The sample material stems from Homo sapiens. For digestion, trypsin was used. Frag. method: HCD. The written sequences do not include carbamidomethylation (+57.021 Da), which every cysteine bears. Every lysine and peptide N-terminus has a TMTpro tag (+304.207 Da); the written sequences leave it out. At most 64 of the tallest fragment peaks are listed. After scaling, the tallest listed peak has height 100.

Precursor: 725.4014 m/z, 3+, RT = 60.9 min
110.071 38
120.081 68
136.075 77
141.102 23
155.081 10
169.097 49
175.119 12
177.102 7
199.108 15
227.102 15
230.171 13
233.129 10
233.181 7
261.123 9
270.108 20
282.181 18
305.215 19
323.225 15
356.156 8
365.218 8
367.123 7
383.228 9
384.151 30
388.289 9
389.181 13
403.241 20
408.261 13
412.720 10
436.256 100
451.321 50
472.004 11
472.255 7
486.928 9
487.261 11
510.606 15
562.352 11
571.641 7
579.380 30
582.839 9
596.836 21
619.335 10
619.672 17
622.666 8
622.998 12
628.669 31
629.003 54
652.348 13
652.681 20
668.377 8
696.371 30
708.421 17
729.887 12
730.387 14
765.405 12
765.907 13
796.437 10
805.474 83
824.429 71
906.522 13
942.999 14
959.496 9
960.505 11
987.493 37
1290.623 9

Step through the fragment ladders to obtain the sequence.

The neutral mass calculated from the precursor m/z 725.4014 and charge 3+ is 2173.182 Da.

We read the y series from the C-terminus, starting from water plus a proton (19.018):
y1 451.321: +432.303 = K(+304.21)
y2 579.380: +128.059 = Q
y3 708.421: +129.041 = E
y4 805.474: +97.053 = P
y5 906.522: +101.048 = T
Final y -> MH+: 1267.67 = a stretch of undetermined residues

b-ion series, N-terminus onward, starting at 1.007 (a proton):
b1 436.256: +435.249 = M with the terminal +304.21
b3 696.371: +260.115 = maybe L/I + M(+15.99), or P + Y; order not shown
b4 824.429: +128.058 = Q
b5 987.493: +163.064 = Y

Across the two ladders, b 987.493 to the complement of y 906.522: 281.18 = a stretch of undetermined residues

From these steps alone: M{260.115}QY{281.18}TPEQK.

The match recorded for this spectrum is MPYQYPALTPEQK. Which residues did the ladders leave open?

260.115: PY, 260.116 by calculation
281.18: PAL, 281.174 by calculation
Peptide mass: 2173.174 Da (calculated).

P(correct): 99%
Peak identities: {"451.321": "y1 +K", "579.380": "y2 +Q", "708.421": "y3 +E", "805.474": "y4 +P", "403.241": "y4++", "906.522": "y5 +T", "436.256": "b1 +M", "696.371": "b3 +PY", "824.429": "b4 +Q", "987.493": "b5 +Y", "562.352": "y2-NH3", "408.261": "a1", "668.377": "a3", "796.437": "a4", "959.496": "a5", "141.102": "PA-CO internal", "169.097": "PA internal", "199.108": "TP internal", "227.102": "PE internal", "233.129": "PY-CO internal", "261.123": "PY internal", "282.181": "PAL internal", "383.228": "PALT internal", "389.181": "PYQ internal", "136.075": "imm Y", "305.215": "whole tag"}